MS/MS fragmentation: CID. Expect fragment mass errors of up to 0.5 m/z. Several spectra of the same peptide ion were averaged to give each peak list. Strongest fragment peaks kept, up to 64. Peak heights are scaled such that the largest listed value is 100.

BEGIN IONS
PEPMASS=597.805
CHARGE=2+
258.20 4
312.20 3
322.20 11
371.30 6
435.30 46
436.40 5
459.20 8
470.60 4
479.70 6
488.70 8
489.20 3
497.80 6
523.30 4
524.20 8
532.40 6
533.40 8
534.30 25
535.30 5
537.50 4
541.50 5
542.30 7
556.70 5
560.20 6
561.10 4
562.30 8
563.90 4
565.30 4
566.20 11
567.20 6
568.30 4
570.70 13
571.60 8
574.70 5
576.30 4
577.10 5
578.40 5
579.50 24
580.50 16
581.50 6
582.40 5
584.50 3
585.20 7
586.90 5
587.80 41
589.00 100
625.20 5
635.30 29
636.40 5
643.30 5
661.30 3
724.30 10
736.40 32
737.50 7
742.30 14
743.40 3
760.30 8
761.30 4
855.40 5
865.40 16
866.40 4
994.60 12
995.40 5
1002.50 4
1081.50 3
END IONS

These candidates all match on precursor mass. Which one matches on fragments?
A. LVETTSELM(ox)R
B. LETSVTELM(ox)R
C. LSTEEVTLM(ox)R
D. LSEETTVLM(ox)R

It's D: LSEETTVLM(ox)R. Tally of matched b and y ions: 6 for A, 6 for B, 9 for C and 14 for D.

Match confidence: 0.99
Fragment matches:
ion	m/z
b3-H2O	312.20
y2	322.20
y3	435.30
y3 M+1	436.40
b4	459.20
y8++	497.80
y4	534.30
y4 M+1	535.30
b5-H2O	542.30
b5	560.20
parent-H2O++	589.00
y5	635.30
y5 M+1	636.40
b6-H2O	643.30
b6	661.30
y6	736.40
y6 M+1	737.50
b7-H2O	742.30
b7-H2O M+1	743.40
b7	760.30
b7 M+1	761.30
b8-H2O	855.40
y7	865.40
y7 M+1	866.40
y8	994.60
y8 M+1	995.40
b9-H2O	1002.50
y9	1081.50